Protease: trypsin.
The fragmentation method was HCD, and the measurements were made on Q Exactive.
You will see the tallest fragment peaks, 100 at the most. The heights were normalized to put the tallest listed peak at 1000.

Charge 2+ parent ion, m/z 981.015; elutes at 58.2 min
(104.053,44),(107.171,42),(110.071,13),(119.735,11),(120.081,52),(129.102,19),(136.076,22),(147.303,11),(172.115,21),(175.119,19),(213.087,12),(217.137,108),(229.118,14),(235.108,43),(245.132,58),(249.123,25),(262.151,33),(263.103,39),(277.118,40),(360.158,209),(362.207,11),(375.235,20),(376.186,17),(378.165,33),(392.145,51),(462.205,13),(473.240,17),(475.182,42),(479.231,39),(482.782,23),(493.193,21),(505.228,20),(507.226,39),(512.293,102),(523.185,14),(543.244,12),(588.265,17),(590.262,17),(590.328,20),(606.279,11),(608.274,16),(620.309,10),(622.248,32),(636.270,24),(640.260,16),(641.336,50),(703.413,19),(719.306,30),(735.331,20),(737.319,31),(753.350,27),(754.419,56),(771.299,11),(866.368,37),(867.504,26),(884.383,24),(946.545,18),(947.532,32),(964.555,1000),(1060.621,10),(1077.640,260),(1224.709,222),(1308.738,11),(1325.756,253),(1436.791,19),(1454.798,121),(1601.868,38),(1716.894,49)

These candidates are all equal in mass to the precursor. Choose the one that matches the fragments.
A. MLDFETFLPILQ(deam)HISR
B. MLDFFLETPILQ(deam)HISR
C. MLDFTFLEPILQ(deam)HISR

A fits best. The counts of b and y ions that match are 21 for A, 15 for B and 16 for C.

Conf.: 0.99
Marked peaks: 104.053 (immonium M) | 110.071 (immonium H) | 120.081 (immonium F) | 175.119 (y1) | 217.137 (a2) | 229.118 (internal-LD) | 235.108 (internal-DF-CO) | 245.132 (b2) | 249.123 (internal-TF) | 262.151 (y2) | 263.103 (internal-DF) | 277.118 (internal-FE) | 360.158 (b3) | 362.207 (internal-TFL) | 375.235 (y3) | 376.186 (internal-LDF) | 378.165 (internal-FET) | 392.145 (internal-DFE) | 479.231 (a4) | 482.782 (y8++) | 493.193 (internal-DFET) | 505.228 (internal-LDFE) | 507.226 (b4) | 512.293 (y4) | 590.328 (internal-PILQ(deam)H) | 608.274 (a5) | 636.270 (b5) | 641.336 (y5) | 703.413 (internal-PILQ(deam)HI) | 719.306 (b6-H2O) | 737.319 (b6) | 754.419 (y6) | 866.368 (b7-H2O) | 867.504 (y7) | 884.383 (b7) | 946.545 (y8-H2O) | 947.532 (y8-NH3) | 964.555 (y8) | 1060.621 (y9-NH3) | 1077.640 (y9) | 1224.709 (y10) | 1308.738 (y11-NH3) | 1325.756 (y11) | 1436.791 (y12-H2O) | 1454.798 (y12) | 1601.868 (y13) | 1716.894 (y14)